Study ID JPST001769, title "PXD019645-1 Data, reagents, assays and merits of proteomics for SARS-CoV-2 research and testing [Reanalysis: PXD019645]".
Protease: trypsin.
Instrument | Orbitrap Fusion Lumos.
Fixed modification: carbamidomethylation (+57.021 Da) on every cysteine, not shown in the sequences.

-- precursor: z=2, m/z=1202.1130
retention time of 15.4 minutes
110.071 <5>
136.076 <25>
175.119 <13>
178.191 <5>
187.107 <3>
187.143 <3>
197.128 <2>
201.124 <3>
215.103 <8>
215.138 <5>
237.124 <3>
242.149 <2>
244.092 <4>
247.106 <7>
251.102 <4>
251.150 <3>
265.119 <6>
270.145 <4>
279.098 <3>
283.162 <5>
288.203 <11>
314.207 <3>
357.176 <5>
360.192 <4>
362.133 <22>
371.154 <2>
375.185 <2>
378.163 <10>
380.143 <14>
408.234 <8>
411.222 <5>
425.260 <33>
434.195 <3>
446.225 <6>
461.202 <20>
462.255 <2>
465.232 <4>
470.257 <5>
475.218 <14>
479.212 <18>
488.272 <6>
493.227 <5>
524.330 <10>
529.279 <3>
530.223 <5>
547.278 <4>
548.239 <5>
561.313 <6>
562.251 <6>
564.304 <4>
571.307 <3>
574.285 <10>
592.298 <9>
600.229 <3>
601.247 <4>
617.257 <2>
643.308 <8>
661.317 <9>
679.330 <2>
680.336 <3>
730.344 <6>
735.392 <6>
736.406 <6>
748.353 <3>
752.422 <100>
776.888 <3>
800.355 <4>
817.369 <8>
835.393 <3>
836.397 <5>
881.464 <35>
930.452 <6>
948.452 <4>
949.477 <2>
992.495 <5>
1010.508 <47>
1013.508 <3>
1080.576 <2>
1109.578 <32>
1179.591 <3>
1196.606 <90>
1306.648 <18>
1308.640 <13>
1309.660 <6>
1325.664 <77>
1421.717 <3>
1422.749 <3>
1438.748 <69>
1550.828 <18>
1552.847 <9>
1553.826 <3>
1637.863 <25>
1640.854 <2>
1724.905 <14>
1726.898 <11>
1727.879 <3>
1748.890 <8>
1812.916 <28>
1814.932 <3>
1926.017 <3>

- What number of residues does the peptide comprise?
  21 residues long.

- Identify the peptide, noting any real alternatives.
  VDYTLSSSLLQSVEEPMVHLR (prob. 0.99)

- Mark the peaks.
  752.422,y_6
1196.606,y_10
1010.508,y_8
881.464,y_7
425.260,y_3
1109.578,y_9
1637.863,y_14
136.076,imm(Y)
362.133,internal DYT-H2O
461.202,b_4-H2O
479.212,b_4
1550.828,y_13
1306.648,y_11-H2O
380.143,internal DYT
1724.905,y_15
175.119,y_1
288.203,y_2
378.163,b_3
574.285,b_5-H2O
524.330,y_4
661.317,b_6-H2O
592.298,b_5
408.234,y_3-NH3
215.103,b_2
247.106,internal YT-H2O
265.119,internal YT
735.392,y_6-NH3
493.227,internal DYTL
110.071,imm(H)
215.138,internal TL
992.495,y_8-H2O
564.304,a_5
251.102,internal DY-CO
465.232,internal YTLS
201.124,internal LS
251.150,internal HL
1179.591,y_10-NH3
187.143,internal TL-CO
237.124,internal YT-CO
314.207,internal SLL
187.107,a_2
748.353,b_7-H2O
279.098,internal DY
679.330,b_6
197.128,internal TL-H2O
375.185,internal LSSS
242.149,internal LQ

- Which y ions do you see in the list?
  y1, y2, y3, y4, y6, y7, y8, y9, y10, y13, y14 and y15.